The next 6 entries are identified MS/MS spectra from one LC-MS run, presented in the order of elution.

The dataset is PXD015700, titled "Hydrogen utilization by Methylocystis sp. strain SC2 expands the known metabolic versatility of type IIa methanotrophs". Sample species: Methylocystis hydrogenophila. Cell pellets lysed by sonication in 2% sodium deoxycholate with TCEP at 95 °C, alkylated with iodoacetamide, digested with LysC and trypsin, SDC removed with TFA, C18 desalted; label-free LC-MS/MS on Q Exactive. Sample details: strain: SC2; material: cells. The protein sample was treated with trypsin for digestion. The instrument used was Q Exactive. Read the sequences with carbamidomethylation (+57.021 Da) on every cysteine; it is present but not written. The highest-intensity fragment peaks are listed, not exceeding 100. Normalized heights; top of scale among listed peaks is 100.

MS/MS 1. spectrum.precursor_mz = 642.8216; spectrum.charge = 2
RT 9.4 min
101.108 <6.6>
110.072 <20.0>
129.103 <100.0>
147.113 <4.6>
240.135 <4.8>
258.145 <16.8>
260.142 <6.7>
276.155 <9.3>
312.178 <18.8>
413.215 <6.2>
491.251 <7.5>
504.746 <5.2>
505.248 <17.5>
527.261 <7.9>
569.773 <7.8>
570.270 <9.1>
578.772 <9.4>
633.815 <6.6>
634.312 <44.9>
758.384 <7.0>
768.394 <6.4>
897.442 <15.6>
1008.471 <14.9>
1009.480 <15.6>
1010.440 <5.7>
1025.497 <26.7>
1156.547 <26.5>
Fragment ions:
- 147.113: y1
- 276.155: y2
- 413.215: y3
- 527.261: y4
- 768.394: y6
- 897.442: y7
- 1025.497: y8
- 1156.547: y9
- 578.772: y9(2+)
- 260.142: b2
- 758.384: b6
- 1009.480: b8
- 505.248: b8(2+)
- 569.773: b9(2+)
- 129.103: y1-H2O
- 258.145: y2-H2O
- 1008.471: y8-NH3
- 504.746: y8-NH3(2+)
- 570.270: y9-NH3(2+)
- 101.108: a1
- 633.815: precursor-H2O(2+)
- 634.312: precursor-NH3(2+)
- 110.072: Imm-H
Proposed peptide: KMQELQNHEK 0.99
Elemental formula: C53H89N17O18S | Calculated monoisotopic mass: 1283.6292 Da | Explained intensity: 91% | Stretches of unproven order: L5-Q6

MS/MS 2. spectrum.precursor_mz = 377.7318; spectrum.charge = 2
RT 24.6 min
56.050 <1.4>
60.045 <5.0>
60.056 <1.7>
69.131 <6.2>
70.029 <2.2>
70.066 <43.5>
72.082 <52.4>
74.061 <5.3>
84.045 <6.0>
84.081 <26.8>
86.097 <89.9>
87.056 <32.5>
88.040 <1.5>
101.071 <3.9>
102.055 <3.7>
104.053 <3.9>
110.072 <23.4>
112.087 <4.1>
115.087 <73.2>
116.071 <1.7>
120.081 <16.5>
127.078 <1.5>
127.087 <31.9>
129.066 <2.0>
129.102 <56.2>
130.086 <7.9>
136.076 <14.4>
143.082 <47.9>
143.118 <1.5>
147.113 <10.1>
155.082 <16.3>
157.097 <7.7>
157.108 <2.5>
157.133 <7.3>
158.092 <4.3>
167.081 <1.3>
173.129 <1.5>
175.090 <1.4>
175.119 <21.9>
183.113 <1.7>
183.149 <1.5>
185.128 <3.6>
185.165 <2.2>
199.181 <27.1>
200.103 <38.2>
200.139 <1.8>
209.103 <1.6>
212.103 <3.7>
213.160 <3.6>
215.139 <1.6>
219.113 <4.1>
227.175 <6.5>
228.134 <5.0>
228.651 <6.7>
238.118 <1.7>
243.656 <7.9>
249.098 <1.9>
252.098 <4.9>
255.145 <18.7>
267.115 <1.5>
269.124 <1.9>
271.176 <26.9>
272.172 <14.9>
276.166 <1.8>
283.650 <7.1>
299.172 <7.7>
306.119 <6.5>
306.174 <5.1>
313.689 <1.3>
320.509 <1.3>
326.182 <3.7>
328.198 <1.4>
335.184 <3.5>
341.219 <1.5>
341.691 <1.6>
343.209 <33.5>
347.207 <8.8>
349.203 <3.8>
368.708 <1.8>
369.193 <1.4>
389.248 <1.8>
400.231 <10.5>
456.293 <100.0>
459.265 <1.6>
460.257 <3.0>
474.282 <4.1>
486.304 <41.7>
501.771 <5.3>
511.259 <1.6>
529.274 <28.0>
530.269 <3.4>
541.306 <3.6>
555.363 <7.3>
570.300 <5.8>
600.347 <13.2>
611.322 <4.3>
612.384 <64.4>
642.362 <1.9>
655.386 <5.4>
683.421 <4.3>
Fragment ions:
- 175.119: y1
- 272.172: y2
- 343.209: y3
- 456.293: y4
- 228.651: y4(2+)
- 555.363: y5
- 612.384: y6
- 683.421: y7
- 143.082: b2
- 200.103: b3
- 299.172: b4
- 157.108: y1-H2O
- 158.092: y1-NH3
- 255.145: y2-NH3
- 326.182: y3-NH3
- 115.087: a2
- 271.176: a4
- 101.071: int(AG-CO)
- 129.066: int(AG)
- 129.102: int(GV-CO)
- 157.097: int(GV)
- 157.133: int(IA-CO)
- 185.128: int(IA)
- 185.165: int(VI-CO)
- 213.160: int(VI)
- 228.134: int(AGV)
- 341.219: int(AGVI)
- 70.066: Imm-P
- 72.082: Imm-V
- 86.097: Imm-L/I
- 112.087: Imm-R-NH3
Proposed peptide: AAGVIAPR 0.99
Elemental formula: C33H59N11O9 | Calculated monoisotopic mass: 753.4497 Da | Explained intensity: 61% | Stretches of unproven order: none
Another precursor seems to contribute: GPNPLTR [z=2] - b2 155.082, b3 269.124, y2 276.166, y3 389.248, y4 486.304, y5 600.347

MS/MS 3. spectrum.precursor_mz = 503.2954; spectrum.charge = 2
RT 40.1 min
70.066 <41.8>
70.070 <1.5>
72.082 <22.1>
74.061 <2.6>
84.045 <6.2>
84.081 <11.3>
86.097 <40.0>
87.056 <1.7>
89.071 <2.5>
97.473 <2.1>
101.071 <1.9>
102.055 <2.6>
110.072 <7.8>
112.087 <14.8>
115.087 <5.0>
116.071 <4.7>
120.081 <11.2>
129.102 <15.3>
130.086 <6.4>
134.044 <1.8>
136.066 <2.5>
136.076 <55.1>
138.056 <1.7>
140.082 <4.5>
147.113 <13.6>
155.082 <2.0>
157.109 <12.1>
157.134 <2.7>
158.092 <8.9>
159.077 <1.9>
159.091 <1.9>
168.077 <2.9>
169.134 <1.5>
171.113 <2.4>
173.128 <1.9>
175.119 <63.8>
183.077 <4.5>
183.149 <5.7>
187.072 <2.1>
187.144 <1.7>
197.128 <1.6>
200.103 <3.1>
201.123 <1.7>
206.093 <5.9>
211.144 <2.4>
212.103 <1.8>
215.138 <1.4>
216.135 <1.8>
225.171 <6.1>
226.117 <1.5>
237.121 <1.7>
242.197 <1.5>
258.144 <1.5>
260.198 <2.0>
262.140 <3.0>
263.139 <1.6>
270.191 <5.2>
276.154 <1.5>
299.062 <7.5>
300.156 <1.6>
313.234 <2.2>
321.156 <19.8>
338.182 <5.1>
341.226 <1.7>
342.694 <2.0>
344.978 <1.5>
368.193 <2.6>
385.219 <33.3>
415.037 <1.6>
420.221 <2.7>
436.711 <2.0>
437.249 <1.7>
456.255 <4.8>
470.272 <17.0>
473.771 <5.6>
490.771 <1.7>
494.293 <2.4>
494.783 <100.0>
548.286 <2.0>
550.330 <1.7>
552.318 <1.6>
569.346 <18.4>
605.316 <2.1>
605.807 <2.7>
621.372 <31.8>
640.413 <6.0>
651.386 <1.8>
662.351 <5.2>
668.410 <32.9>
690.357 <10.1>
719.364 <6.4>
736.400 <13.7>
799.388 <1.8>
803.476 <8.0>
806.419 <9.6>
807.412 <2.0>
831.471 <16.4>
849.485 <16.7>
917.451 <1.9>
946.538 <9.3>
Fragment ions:
- 175.119: y1
- 338.182: y2
- 437.249: y3
- 550.330: y4
- 621.372: y5
- 736.400: y6
- 849.485: y7
- 270.191: b2
- 385.219: b3
- 456.255: b4
- 569.346: b5
- 668.410: b6
- 831.471: b7
- 157.109: y1-H2O
- 158.092: y1-NH3
- 321.156: y2-NH3
- 420.221: y3-NH3
- 719.364: y6-NH3
- 368.193: b3-NH3
- 552.318: b5-NH3
- 651.386: b6-NH3
- 242.197: a2
- 640.413: a6
- 803.476: a7
- 494.293: precursor-H2O(2+)
- 494.783: precursor-NH3(2+)
- 159.077: int(DA-CO)
- 187.072: int(DA)
- 263.139: int(VY)
- 300.156: int(LDA)
- 72.082: Imm-V
- 86.097: Imm-L/I
- 112.087: Imm-R-NH3
- 136.076: Imm-Y
Proposed peptide: RLDAIVYR 0.99
Elemental formula: C45H76N14O12 | Calculated monoisotopic mass: 1004.5767 Da | Explained intensity: 65% | Stretches of unproven order: none

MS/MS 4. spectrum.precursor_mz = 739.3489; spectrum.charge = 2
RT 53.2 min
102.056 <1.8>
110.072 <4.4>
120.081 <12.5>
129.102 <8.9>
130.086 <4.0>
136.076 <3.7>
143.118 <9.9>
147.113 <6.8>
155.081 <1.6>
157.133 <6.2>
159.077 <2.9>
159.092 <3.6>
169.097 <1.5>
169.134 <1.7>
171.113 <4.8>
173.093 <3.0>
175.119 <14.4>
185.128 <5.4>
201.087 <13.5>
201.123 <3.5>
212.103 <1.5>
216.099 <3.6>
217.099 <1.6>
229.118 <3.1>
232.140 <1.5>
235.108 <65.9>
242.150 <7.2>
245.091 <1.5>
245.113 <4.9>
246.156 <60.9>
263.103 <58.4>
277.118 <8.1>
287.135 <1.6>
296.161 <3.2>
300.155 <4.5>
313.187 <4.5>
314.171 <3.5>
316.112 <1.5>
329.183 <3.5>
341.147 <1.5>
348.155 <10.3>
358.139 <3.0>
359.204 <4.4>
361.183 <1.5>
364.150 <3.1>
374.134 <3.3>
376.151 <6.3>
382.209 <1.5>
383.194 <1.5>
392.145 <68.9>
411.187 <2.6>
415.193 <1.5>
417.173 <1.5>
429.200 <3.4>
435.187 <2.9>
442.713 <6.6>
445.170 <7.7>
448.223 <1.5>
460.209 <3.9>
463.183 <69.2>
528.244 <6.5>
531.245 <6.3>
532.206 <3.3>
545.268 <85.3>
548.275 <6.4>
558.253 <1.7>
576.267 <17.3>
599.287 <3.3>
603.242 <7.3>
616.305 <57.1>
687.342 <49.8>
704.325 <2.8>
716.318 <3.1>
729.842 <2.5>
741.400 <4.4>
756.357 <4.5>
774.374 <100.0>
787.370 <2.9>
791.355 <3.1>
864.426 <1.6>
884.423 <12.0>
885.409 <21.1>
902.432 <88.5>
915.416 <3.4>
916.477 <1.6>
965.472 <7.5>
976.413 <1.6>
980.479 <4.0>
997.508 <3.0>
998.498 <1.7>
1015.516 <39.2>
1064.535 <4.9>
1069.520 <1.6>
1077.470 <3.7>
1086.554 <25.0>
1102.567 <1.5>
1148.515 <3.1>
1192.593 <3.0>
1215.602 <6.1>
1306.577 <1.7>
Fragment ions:
- 175.119: y1
- 246.156: y2
- 361.183: y3
- 687.342: y7
- 774.374: y8
- 902.432: y9
- 1015.516: y10
- 1086.554: y11
- 1215.602: y12
- 263.103: b2
- 392.145: b3
- 463.183: b4
- 576.267: b5
- 704.325: b6
- 791.355: b7
- 415.193: y4-NH3
- 756.357: y8-H2O
- 884.423: y9-H2O
- 885.409: y9-NH3
- 442.713: y9-H2O(2+)
- 997.508: y10-H2O
- 998.498: y10-NH3
- 1069.520: y11-NH3
- 245.091: b2-H2O
- 374.134: b3-H2O
- 445.170: b4-H2O
- 558.253: b5-H2O
- 235.108: a2
- 364.150: a3
- 435.187: a4
- 548.275: a5
- 157.133: int(AL-CO)
- 159.077: int(SA)
- 169.097: int(AP)
- 173.093: int(EA-CO)
- 185.128: int(AL)
- 201.087: int(EA)
- 216.099: int(QS)
- 242.150: int(LQ)
- 277.118: int(FE)
- 296.161: int(EAL-H2O)
- 313.187: int(ALQ)
- 314.171: int(EAL)
- 329.183: int(LQS)
- 348.155: int(FEA)
- 102.056: Imm-E
- 120.081: Imm-F
Proposed peptide: DFEALQSSAPADAR 0.95
Elemental formula: C62H96N18O24 | Calculated monoisotopic mass: 1476.6845 Da | Explained intensity: 72% | Stretches of unproven order: D1-F2, S8-A11

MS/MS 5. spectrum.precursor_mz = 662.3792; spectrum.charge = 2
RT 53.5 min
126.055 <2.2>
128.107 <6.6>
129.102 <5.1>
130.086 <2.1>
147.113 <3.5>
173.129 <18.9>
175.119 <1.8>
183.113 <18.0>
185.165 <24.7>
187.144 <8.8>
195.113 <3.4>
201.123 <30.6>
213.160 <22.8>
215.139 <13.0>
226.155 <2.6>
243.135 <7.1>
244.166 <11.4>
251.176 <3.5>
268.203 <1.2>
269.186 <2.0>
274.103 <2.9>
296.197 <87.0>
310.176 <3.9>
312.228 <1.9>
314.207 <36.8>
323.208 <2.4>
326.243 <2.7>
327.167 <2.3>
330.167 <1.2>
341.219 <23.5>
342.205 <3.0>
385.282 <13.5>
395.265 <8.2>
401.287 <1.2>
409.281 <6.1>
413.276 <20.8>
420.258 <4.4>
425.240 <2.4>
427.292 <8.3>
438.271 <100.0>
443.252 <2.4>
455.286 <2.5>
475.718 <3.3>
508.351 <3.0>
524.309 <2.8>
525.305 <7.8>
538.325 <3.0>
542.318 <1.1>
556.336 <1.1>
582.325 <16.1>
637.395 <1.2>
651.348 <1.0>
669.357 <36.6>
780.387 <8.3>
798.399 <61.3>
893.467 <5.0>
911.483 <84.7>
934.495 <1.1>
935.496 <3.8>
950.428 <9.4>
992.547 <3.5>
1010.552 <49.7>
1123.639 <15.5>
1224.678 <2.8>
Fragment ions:
- 147.113: y1
- 244.166: y2
- 341.219: y3
- 438.271: y4
- 525.305: y5
- 582.325: y6
- 669.357: y7
- 798.399: y8
- 911.483: y9
- 1010.552: y10
- 1123.639: y11
- 1224.678: y12
- 201.123: b2
- 314.207: b3
- 413.276: b4
- 129.102: y1-H2O
- 130.086: y1-NH3
- 226.155: y2-H2O
- 323.208: y3-H2O
- 420.258: y4-H2O
- 651.348: y7-H2O
- 780.387: y8-H2O
- 893.467: y9-H2O
- 992.547: y10-H2O
- 183.113: b2-H2O
- 296.197: b3-H2O
- 395.265: b4-H2O
- 508.351: b5-H2O
- 637.395: b6-H2O
- 173.129: a2
- 385.282: a4
- 185.165: int(IV-CO)
- 187.144: int(TI-CO)
- 195.113: int(PP)
- 213.160: int(IV)
- 215.139: int(TI)
- 243.135: int(LE)
- 274.103: int(ESG)
- 326.243: int(IVL)
- 330.167: int(LES)
- 342.205: int(VLE)
- 427.292: int(TIVL)
- 455.286: int(IVLE)
Proposed peptide: VTIVLESGSPPPK 0.99
Elemental formula: C60H102N14O19 | Calculated monoisotopic mass: 1322.7446 Da | Explained intensity: 93% | Stretches of unproven order: none

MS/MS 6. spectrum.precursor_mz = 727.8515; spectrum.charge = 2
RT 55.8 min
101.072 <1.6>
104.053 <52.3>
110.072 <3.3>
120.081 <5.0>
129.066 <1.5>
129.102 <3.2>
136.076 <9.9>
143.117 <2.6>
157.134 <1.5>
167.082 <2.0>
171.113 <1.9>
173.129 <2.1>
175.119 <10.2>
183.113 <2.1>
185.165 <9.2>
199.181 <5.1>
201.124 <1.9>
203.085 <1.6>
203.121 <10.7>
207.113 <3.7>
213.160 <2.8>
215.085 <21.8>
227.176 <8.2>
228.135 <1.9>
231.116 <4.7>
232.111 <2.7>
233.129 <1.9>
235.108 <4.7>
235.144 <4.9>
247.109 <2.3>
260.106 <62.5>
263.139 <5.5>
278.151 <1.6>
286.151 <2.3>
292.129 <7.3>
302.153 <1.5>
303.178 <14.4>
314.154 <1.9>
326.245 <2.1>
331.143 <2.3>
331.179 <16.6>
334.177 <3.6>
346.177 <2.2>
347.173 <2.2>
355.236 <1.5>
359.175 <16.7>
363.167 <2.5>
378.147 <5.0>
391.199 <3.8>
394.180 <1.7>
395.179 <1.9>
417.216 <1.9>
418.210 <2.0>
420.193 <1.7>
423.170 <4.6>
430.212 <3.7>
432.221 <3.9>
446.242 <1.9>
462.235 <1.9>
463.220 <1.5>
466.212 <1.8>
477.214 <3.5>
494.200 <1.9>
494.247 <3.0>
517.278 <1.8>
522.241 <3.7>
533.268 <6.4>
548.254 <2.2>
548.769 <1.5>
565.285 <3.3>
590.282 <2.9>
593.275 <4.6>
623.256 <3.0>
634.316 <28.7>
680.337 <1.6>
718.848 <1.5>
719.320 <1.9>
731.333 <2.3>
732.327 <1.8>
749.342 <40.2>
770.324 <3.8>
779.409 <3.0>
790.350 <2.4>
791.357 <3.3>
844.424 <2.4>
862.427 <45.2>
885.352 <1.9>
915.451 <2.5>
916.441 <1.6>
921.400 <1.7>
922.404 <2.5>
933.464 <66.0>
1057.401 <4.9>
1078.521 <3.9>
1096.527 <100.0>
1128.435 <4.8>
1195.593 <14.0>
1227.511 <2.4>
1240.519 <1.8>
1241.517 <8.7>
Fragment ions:
- 175.119: y1
- 303.178: y2
- 432.221: y3
- 533.268: y4
- 634.316: y5
- 749.342: y6
- 862.427: y7
- 933.464: y8
- 1096.527: y9
- 548.769: y9(2+)
- 1195.593: y10
- 129.066: b2
- 260.106: b3
- 359.175: b4
- 522.241: b5
- 593.275: b6
- 286.151: y2-NH3
- 731.333: y6-H2O
- 844.424: y7-H2O
- 915.451: y8-H2O
- 916.441: y8-NH3
- 1078.521: y9-H2O
- 101.072: a2
- 232.111: a3
- 331.179: a4
- 718.848: precursor-H2O(2+)
- 203.085: int(AM)
- 203.121: int(MV-CO)
- 207.113: int(YA-CO)
- 231.116: int(MV)
- 235.108: int(YA)
- 235.144: int(VY-CO)
- 263.139: int(VY)
- 302.153: int(AMV)
- 334.177: int(VYA)
- 394.180: int(MVY)
- 463.220: int(YALD)
- 104.053: Imm-M
- 136.076: Imm-Y
Proposed peptide: GAMVYALDTTEQR 0.99
Elemental formula: C61H99N17O22S | Calculated monoisotopic mass: 1453.6871 Da | Explained intensity: 74% | Stretches of unproven order: G1-A2